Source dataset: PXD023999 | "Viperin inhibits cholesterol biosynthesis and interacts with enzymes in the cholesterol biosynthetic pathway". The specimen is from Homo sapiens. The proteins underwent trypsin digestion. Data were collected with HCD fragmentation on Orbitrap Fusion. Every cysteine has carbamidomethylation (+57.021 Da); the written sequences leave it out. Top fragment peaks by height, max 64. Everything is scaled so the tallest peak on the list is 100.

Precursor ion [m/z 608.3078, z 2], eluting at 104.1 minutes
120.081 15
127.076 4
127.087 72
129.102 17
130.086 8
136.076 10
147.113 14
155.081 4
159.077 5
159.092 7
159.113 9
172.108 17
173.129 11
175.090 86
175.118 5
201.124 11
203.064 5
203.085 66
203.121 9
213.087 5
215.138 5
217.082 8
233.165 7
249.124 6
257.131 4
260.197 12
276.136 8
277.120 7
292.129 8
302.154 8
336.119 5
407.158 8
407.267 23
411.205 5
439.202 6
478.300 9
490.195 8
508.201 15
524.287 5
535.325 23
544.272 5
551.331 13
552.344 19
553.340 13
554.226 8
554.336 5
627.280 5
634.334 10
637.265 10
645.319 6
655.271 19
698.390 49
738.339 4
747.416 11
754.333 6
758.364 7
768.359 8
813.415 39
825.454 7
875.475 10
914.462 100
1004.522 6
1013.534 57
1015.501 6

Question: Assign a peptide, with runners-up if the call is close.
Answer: {"AMVTDYGAFIK": 0.99}

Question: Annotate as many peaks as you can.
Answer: 120.081 -> imm F, 129.102 -> y1-18, 130.086 -> y1-17, 136.076 -> imm Y, 147.113 -> y1, 173.129 -> internal VT-28, 175.090 -> a2, 201.124 -> internal VT, 203.085 -> b2, 217.082 -> internal TD, 260.197 -> y2, 276.136 -> internal GAF, 292.129 -> internal YGA, 302.154 -> b3, 336.119 -> internal DYG, 407.158 -> internal DYGA, 407.267 -> y3, 439.202 -> internal YGAF, 478.300 -> y4, 535.325 -> y5, 698.390 -> y6, 813.415 -> y7, 914.462 -> y8, 1013.534 -> y9

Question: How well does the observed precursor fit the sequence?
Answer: The calculated m/z comes out at 608.3075, for an error of +0.4 ppm.

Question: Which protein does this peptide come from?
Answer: Zinc finger CCHC domain-containing protein 17 (ZCCHC17, Q9NP64), residues 24 to 34.

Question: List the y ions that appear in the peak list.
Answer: y1, y2, y3, y4, y5, y6, y7, y8 and y9.